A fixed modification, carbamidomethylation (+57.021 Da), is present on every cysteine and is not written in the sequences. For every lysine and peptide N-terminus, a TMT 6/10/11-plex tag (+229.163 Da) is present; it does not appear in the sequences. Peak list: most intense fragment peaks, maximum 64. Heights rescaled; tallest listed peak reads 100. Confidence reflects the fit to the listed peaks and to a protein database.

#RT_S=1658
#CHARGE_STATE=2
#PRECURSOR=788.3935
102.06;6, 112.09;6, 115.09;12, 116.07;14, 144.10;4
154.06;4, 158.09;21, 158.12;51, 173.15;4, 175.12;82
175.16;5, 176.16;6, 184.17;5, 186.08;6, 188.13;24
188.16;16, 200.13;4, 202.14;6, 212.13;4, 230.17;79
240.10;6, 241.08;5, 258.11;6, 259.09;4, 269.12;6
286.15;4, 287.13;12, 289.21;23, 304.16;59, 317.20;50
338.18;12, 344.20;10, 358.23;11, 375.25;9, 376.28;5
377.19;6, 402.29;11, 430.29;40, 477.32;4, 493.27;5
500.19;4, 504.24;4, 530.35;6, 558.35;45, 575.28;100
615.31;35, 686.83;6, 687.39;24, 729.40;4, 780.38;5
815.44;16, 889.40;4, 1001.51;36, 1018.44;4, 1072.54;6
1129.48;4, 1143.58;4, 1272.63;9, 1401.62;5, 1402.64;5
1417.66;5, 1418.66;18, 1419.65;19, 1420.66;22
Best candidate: SLQEQADAAEER - 99%
Theoretical neutral mass: 1574.7739 Da
Precursor error: -0.9 ppm
Bonds covered: 10 of 11
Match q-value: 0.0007
Precursor neutral mass: 1574.772 Da
Order not shown by the fragments: A6-D7
Ion assignments: {"imm E": 102.06, "imm R-NH3": 112.09, "y(1)-NH3": 158.09, "y(1)": 175.12, "cleaved tag": 230.17, "internal-QE-H2O": 240.10, "internal-EE-H2O": 241.08, "internal-QE": 258.11, "internal-EE": 259.09, "y(2)-H2O": 286.15, "y(2)-NH3": 287.13, "a(1)": 289.21, "y(2)": 304.16, "b(1)": 317.20, "a(2)": 402.29, "b(2)": 430.29, "y(4)": 504.24, "a(3)": 530.35, "b(3)": 558.35, "y(5)": 575.28, "b(4)": 687.39, "b(5)": 815.44, "y(8)": 889.40, "b(7)": 1001.51, "y(9)": 1018.44, "b(8)": 1072.54, "y(10)-NH3": 1129.48, "b(9)": 1143.58, "b(10)": 1272.63}

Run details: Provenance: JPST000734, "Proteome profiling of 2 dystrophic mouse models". Organism(s): Mus musculus. Sample details: strain: C57BL/6 background; material: tibialis anterior muscle; health: mixed: healthy and Duchenne muscular dystrophy models; time: 16 weeks of age; multiplexed genotypes: wild type, mdx, mdx52 (3 mice each); fraction: IEF fraction 17. Peptides were generated by digestion with trypsin. Fragmentation by HCD; spectra measured on Q Exactive.